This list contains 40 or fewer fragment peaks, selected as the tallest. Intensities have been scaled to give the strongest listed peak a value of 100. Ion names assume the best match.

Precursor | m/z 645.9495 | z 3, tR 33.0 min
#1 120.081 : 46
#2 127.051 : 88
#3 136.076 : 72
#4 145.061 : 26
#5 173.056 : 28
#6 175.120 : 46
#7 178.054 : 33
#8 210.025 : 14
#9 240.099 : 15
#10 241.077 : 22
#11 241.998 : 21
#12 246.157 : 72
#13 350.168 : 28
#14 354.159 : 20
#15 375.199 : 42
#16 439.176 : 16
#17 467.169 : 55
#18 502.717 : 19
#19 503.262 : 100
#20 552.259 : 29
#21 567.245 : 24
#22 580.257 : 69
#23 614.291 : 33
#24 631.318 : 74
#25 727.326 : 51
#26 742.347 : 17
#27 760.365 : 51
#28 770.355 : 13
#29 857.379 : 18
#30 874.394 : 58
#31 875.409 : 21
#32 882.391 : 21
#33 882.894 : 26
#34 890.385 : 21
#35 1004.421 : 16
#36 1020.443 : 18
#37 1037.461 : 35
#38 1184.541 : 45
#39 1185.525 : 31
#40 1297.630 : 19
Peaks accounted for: y1 175.120, y2 246.157, y3 375.199, y4 503.262, y5 631.318, y6 760.365, y7 874.394, y8 1037.461, y9 1184.541, y10 1297.630, y14^2 882.391, b2 173.056, y5-17 614.291, y6-18 742.347, y7-17 857.379, y8-17 1020.443, a2 145.061, int CH 241.077, int CHL 354.159, int PECH 467.169, int PECHL 580.257, int PECHLF 727.326, immonium F 120.081, immonium Y 136.076, y14^2 M+1 882.894
Possible identities:
1) GDPECHLFYNEQQEAR, probability 99%
Modifications: none
Chemical formula: C82H118N24O29S
Theoretical neutral mass: 1934.8217 Da
Explained intensity: 73%
Source protein: Insulin-like growth factor-binding protein 2 (IGFBP2, P18065)
Location: 302-317
Taxon: Homo sapiens
Observed mass: 1934.827 Da
Order not shown by the fragments: G1-D2, P3-H6

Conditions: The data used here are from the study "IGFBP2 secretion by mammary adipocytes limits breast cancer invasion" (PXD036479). This one is from Homo sapiens. Conditions of this sample: material: conditioned medium; extract: GFP-trap immunoprecipitation after DTBP cross-linking. Proteolytic enzyme: trypsin. The spectra come from Q Exactive HF, and fragmentation was by HCD.